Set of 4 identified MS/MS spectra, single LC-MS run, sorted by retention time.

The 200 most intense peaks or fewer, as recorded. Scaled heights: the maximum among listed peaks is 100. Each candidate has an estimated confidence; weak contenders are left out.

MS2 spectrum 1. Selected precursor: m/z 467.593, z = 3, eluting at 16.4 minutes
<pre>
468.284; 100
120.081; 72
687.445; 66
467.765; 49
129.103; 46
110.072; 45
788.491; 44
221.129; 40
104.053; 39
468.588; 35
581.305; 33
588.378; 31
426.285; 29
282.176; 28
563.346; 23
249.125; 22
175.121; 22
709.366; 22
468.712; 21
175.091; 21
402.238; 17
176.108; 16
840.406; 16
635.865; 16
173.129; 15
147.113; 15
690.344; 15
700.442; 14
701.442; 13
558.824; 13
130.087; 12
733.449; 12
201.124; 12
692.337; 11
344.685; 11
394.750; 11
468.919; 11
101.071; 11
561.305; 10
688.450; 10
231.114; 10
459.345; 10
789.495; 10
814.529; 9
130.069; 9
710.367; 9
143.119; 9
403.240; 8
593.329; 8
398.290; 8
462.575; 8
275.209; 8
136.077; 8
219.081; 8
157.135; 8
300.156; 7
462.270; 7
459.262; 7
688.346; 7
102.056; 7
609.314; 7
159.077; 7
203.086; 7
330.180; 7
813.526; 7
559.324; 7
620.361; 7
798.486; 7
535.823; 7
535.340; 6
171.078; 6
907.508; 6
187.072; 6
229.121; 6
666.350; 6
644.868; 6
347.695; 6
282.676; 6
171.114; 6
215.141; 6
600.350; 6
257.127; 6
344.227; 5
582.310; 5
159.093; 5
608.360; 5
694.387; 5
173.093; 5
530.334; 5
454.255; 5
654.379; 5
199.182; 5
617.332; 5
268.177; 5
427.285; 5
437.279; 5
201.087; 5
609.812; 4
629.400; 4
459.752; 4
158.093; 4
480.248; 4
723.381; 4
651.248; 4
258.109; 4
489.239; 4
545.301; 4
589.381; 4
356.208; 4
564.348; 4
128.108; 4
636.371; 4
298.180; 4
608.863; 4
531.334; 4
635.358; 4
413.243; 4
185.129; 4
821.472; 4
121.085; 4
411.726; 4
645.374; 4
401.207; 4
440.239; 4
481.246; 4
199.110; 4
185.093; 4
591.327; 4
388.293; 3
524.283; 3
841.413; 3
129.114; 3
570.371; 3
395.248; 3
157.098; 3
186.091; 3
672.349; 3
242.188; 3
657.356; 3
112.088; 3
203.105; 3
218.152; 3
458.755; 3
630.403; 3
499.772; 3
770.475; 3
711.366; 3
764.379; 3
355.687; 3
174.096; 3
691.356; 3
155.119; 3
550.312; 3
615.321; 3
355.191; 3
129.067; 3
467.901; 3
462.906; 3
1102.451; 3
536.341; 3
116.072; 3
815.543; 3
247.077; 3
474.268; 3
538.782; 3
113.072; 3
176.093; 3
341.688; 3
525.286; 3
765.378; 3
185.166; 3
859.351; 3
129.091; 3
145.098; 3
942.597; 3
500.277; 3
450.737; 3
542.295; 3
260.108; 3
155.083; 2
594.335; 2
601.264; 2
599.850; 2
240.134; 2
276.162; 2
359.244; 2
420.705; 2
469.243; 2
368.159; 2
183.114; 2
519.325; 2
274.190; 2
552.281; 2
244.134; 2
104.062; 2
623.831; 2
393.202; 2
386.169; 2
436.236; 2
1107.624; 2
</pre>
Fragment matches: 147.113 y1, 218.152 y2, 402.238 y4, 530.334 y5, 629.400 y6, 700.442 y7, 813.526 y8, 599.850 y12(2+), 635.358 y13(2+), 203.086 b2, 129.103 y1-H2O, 130.087 y1-NH3, 201.124 y2-NH3, 591.327 y12-NH3(2+), 175.091 a2, 101.071 imm Q, 102.056 imm E, 104.053 imm M, 176.093 a2 iso1, 403.240 y4 iso1, 630.403 y6 iso1, 701.442 y7 iso1
Interpretation: MAEGAQLAVKPSAK (very likely, 90%)
Probable second peptide in the scan: FTVEALKK, 2+, precursor 468.29. Ions: 249.125 b2, 275.209 y2, 388.293 y3, 588.378 y5, 687.445 y6, 788.491 y7

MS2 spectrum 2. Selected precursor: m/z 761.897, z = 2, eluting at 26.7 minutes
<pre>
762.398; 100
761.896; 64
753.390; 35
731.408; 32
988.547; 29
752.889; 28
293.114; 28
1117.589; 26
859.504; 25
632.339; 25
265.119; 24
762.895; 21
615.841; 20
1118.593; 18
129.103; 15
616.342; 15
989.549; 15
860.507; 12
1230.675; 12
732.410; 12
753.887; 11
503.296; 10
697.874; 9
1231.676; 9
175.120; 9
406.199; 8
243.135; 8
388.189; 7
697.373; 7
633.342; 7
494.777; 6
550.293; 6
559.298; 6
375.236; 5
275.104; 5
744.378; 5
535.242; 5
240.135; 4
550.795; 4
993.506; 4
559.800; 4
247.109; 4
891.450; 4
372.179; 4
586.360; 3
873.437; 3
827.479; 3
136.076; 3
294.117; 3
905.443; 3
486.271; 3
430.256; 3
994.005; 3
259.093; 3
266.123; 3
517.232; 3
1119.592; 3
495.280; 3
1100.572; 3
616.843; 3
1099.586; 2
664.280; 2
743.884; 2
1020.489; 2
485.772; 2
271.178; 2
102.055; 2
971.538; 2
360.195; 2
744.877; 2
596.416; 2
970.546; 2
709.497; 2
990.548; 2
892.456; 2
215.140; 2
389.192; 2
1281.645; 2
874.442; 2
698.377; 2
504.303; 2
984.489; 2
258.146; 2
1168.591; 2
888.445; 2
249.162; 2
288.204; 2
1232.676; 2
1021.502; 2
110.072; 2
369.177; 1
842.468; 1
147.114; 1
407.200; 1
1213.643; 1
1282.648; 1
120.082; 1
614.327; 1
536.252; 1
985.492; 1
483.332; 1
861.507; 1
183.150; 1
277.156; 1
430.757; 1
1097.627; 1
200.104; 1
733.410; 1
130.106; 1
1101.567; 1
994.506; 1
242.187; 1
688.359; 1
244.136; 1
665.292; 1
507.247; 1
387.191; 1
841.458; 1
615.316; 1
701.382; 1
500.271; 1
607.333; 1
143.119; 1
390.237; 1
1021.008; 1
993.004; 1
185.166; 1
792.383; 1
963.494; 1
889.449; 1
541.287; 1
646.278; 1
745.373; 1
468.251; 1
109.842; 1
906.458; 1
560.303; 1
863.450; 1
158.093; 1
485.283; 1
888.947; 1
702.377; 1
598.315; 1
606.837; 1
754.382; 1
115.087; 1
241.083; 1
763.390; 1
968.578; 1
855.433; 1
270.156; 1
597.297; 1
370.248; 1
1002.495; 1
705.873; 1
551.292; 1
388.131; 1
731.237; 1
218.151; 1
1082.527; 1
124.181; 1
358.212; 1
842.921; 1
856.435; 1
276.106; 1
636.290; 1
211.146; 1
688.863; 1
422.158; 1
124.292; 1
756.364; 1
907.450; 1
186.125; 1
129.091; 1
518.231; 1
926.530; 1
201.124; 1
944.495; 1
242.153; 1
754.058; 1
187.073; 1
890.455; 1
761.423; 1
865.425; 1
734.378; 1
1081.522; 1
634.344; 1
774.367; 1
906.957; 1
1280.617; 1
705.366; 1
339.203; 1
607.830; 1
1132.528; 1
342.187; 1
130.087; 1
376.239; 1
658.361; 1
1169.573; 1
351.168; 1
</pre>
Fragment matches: 175.120 y1, 288.204 y2, 375.236 y3, 503.296 y4, 632.339 y5, 731.408 y6, 859.504 y7, 430.256 y7(2+), 988.547 y8, 494.777 y8(2+), 1117.589 y9, 559.298 y9(2+), 1230.675 y10, 615.841 y10(2+), 697.373 y11(2+), 293.114 b2, 406.199 b3, 535.242 b4, 664.280 b5, 792.383 b6, 891.450 b7, 1020.489 b8, 158.093 y1-NH3, 271.178 y2-NH3, 358.212 y3-NH3, 485.283 y4-H2O, 486.271 y4-NH3, 614.327 y5-H2O, 615.316 y5-NH3, 485.772 y8-H2O(2+), 1099.586 y9-H2O, 1100.572 y9-NH3, 550.293 y9-H2O(2+), 1213.643 y10-NH3, 606.837 y10-H2O(2+), 607.333 y10-NH3(2+), 275.104 b2-H2O, 388.189 b3-H2O, 517.232 b4-H2O, 646.278 b5-H2O, 774.367 b6-H2O, 873.437 b7-H2O, 102.055 a1, 265.119 a2, 507.247 a4, 636.290 a5, 863.450 a7, 752.889 precursor-H2O(2+), 761.896 precursor(2+), 201.124 int SL, 215.140 int LE-CO, 240.135 int EK-H2O, 241.083 int EE-H2O, 243.135 int LE, 249.162 int YL-CO, 258.146 int EK, 259.093 int EE, 277.156 int YL, 369.177 int EEK-H2O, 372.179 int LEE, 387.191 int EEK, 500.271 int LEEK, 136.076 imm Y, 244.136 int LE iso1, 266.123 a2 iso1, 276.106 b2-H2O iso1, 294.117 b2 iso1, 376.239 y3 iso1, 389.192 b3-H2O iso1, 407.200 b3 iso1, 430.757 y7(2+) iso1, 495.280 y8(2+) iso1, 504.303 y4 iso1, 518.231 b4-H2O iso1, 550.795 y9-H2O(2+) iso1, 551.292 y9-H2O(2+) iso2, 559.800 y9(2+) iso1, 560.303 y9(2+) iso2, 607.830 y10-NH3(2+) iso1, 616.342 y10(2+) iso1, 616.843 y10(2+) iso2, 633.342 y5 iso1, 634.344 y5 iso2, 697.874 y11(2+) iso1, 698.377 y11(2+) iso2, 732.410 y6 iso1, 733.410 y6 iso2, 753.390 precursor-H2O(2+) iso1, 753.887 precursor-H2O(2+) iso2, 754.382 precursor-H2O(2+) iso3, 762.398 precursor(2+) iso1, 762.895 precursor(2+) iso2, 763.390 precursor(2+) iso3, 860.507 y7 iso1, 861.507 y7 iso2, 874.442 b7-H2O iso1, 892.456 b7 iso1, 989.549 y8 iso1, 990.548 y8 iso2, 1021.502 b8 iso1, 1101.567 y9-NH3 iso1, 1118.593 y9 iso1, 1119.592 y9 iso2, 1231.676 y10 iso1, 1232.676 y10 iso2
Interpretation: EYLEEKVEQSLR (near certain, 99%)
Probable second peptide in the scan: KAAVILISDGEANVGM[Oxidation]DPVTAAK, 3+, precursor 762.74. Ions: 147.114 y1, 218.151 y2, 370.248 b4, 390.237 y4, 483.332 b5, 586.360 y6, 596.416 b6, 701.382 y7, 709.497 b7, 905.443 y9, 968.578 b10, 1097.627 b11

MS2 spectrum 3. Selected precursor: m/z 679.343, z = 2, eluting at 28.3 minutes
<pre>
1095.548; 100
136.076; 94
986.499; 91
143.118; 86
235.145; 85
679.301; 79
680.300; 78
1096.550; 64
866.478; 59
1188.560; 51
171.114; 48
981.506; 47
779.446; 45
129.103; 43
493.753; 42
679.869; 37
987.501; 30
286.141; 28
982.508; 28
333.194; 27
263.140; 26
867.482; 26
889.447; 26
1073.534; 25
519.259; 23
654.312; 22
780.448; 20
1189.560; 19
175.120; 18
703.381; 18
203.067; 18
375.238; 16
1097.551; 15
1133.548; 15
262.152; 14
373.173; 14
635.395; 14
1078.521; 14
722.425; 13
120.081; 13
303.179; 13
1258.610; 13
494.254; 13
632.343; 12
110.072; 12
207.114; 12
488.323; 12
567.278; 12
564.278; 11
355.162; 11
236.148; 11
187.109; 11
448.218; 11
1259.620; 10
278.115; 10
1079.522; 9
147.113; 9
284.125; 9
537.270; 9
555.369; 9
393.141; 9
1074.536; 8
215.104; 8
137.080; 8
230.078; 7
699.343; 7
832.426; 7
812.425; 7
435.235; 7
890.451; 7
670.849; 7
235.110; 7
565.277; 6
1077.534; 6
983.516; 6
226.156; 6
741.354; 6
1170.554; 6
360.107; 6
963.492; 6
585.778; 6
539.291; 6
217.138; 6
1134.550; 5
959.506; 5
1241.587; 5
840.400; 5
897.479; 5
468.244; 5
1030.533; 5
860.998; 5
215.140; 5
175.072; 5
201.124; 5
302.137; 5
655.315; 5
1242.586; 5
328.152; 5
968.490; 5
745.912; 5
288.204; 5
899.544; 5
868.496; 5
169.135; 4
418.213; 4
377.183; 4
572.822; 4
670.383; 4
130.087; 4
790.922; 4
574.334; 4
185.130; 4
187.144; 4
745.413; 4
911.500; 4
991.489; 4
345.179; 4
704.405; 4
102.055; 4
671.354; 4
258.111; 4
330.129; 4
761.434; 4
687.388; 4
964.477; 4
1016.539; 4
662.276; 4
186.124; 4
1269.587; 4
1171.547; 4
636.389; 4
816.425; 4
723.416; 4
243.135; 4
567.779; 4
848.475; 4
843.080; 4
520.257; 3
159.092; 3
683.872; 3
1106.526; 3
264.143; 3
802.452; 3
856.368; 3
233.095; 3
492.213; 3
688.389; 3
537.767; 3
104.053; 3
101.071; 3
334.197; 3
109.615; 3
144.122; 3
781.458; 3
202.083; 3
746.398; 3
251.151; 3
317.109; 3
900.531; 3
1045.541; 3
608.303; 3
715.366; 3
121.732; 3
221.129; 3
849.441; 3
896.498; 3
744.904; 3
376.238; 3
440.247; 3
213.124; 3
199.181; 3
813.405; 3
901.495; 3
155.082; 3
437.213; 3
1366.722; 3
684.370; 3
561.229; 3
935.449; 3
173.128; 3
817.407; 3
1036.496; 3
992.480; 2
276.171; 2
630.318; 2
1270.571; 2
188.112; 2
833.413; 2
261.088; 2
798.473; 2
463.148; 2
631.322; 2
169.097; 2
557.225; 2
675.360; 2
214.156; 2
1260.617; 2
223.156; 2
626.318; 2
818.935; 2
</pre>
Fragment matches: 175.120 y1, 262.152 y2, 375.238 y3, 488.323 y4, 635.395 y5, 722.425 y6, 779.446 y7, 866.478 y8, 981.506 y9, 1095.548 y10, 1258.610 y11, 263.140 b2, 377.183 b3, 492.213 b4, 761.434 y7-H2O, 848.475 y8-H2O, 963.492 y9-H2O, 964.477 y9-NH3, 1077.534 y10-H2O, 1241.587 y11-NH3, 561.229 b5-H2O, 1078.521 b10-H2O, 235.145 a2, 317.109 int NDS, 393.141 int YND, 120.081 imm F, 136.076 imm Y, 137.080 imm Y iso1, 236.148 a2 iso1, 264.143 b2 iso1, 376.238 y3 iso1, 780.448 y7 iso1, 781.458 y7 iso2, 867.482 y8 iso1, 982.508 y9 iso1, 983.516 y9 iso2, 1079.522 b10-H2O iso1, 1096.550 y10 iso1, 1097.551 y10 iso2, 1242.586 y11-NH3 iso1, 1259.620 y11 iso1, 1260.617 y11 iso2
Interpretation: VYNDSGSFLLSR (near certain, 99%)
Probable second peptide in the scan: AVDSPGEAIADWK, 2+, precursor 679.84. Ions: 147.113 y1, 171.114 b2, 286.141 b3, 333.194 y2, 373.173 b4, 448.218 y3, 519.259 y4, 632.343 y5, 703.381 y6, 832.426 y7, 889.447 y8, 986.499 y9, 1073.534 y10, 1188.560 y11

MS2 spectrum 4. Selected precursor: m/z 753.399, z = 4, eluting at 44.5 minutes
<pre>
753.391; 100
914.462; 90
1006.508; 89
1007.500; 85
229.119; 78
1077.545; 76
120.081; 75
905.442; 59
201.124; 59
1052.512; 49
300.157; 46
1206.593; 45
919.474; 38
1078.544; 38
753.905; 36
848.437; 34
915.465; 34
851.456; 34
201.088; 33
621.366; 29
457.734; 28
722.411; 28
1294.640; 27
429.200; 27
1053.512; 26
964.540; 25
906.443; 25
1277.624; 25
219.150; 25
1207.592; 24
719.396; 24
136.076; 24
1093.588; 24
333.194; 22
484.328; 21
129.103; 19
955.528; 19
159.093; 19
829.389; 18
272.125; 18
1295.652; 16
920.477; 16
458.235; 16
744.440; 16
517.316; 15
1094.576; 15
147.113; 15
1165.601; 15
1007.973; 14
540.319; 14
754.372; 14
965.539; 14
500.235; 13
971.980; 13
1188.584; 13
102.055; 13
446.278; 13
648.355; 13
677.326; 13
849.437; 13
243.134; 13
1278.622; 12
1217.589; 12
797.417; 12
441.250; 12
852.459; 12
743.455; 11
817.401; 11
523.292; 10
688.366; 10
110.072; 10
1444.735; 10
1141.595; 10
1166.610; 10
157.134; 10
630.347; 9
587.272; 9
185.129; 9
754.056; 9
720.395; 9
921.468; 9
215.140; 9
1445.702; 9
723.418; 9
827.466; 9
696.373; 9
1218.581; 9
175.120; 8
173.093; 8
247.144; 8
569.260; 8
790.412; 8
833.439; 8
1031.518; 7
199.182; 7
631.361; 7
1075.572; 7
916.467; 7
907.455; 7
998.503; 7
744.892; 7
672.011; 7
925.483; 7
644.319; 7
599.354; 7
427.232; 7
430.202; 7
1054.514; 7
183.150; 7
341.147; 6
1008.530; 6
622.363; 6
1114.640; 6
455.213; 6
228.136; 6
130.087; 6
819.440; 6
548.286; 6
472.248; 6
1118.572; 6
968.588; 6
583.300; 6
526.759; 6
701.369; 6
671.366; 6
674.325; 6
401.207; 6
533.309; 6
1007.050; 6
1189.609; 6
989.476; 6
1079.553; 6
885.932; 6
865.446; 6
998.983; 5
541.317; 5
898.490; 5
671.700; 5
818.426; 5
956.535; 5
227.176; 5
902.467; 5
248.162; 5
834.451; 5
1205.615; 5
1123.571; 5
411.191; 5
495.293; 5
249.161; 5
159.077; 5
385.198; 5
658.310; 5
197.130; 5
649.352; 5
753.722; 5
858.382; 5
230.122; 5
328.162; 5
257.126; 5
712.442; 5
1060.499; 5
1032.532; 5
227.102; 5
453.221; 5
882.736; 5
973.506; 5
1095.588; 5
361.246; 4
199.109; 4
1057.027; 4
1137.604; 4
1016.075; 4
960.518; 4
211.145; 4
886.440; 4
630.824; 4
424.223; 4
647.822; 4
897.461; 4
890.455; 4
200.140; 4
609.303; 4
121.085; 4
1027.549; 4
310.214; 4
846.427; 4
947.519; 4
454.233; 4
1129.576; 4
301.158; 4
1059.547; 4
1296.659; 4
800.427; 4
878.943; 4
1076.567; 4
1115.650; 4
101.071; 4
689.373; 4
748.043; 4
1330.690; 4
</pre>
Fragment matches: 175.120 y1, 688.366 y6, 817.401 y7, 914.462 y8, 457.734 y8(2+), 1027.549 y9, 1141.595 y10, 185.129 b2, 441.250 b5, 540.319 b6, 878.943 b16(2+), 1123.571 y10-H2O, 424.223 b5-NH3, 523.292 b6-NH3, 157.134 a2, 102.055 imm E, 136.076 imm Y, 159.093 imm W, 458.235 y8(2+) iso1, 689.373 y6 iso1, 915.465 y8 iso1, 916.467 y8 iso2
Interpretation: LAANAVPLVEKYGDEWINIPEEELAAR (very likely, 90%)
Probable second peptide in the scan: DLAEASAEAMALWK, 2+, precursor 753.37. Ions: 147.113 y1, 229.119 b2, 300.157 b3, 333.194 y2, 429.200 b4, 446.278 y3, 500.235 b5, 517.316 y4, 587.272 b6, 648.355 y5, 658.310 b7, 719.396 y6, 848.437 y7, 858.382 b9, 919.474 y8, 1006.508 y9, 1077.545 y10, 1206.593 y11, 1277.624 y12

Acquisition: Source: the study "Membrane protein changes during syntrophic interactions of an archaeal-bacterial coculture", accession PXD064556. Species listed for the study: Nitratidesulfovibrio vulgaris str. Hildenborough and Methanococcus maripaludis S2. Sample conditions: material: whole cells; medium: CCMA medium, anaerobic, 37 °C; time: stationary phase. The sample was digested using trypsin. Fragmentation was carried out by HCD, with Orbitrap Exploris 480 as the instrument.